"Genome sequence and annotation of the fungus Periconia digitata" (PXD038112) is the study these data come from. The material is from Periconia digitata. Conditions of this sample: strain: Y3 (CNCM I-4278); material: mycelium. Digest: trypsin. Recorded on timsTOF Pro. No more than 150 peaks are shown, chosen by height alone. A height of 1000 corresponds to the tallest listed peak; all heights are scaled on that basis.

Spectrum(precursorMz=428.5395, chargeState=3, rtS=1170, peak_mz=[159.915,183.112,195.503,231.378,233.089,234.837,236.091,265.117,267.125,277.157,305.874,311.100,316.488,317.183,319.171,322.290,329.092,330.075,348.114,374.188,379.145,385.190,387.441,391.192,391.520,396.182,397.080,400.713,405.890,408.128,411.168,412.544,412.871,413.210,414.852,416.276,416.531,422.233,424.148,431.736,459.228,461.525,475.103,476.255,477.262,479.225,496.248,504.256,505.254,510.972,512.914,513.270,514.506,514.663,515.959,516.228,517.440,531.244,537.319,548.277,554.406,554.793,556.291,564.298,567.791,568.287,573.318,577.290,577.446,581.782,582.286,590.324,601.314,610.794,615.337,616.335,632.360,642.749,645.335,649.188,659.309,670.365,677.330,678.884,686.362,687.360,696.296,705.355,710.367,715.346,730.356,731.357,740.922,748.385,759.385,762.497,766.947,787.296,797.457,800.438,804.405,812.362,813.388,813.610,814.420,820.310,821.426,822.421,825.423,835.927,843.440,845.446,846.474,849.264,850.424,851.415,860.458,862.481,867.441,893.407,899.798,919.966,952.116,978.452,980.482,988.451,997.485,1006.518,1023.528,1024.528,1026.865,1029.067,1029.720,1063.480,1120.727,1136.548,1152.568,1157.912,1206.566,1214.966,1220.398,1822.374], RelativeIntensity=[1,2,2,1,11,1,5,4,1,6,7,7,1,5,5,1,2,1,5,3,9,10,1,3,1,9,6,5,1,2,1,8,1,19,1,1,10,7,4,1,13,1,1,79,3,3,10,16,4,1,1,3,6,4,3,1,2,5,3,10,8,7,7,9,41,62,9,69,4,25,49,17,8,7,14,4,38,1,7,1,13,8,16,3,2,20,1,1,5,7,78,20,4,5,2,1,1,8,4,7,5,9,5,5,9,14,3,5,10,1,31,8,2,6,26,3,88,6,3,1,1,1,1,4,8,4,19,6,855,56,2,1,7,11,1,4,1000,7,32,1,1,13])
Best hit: MEYLDRPGFR
Reliability: very strong, 99%
Monoisotopic mass: 1282.6128 Da | Share of listed intensity explained: 76% | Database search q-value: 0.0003 | Organism: Periconia digitata
Assigned peaks:
mz,ion
233.089,a2
374.188,y6(2+)
424.148,b3
459.228,y4-NH3
476.255,y4
477.262,y4 13C
548.277,YLDR internal
567.791,y9-H2O(2+)
568.287,y9-NH3(2+)
615.337,y5-NH3
616.335,y5-NH3 13C
632.360,y5
730.356,y6-NH3
731.357,y6-NH3 13C
843.440,y7-NH3
860.458,y7
1006.518,y8-NH3
1023.528,y8
1024.528,y8 13C
1152.568,y9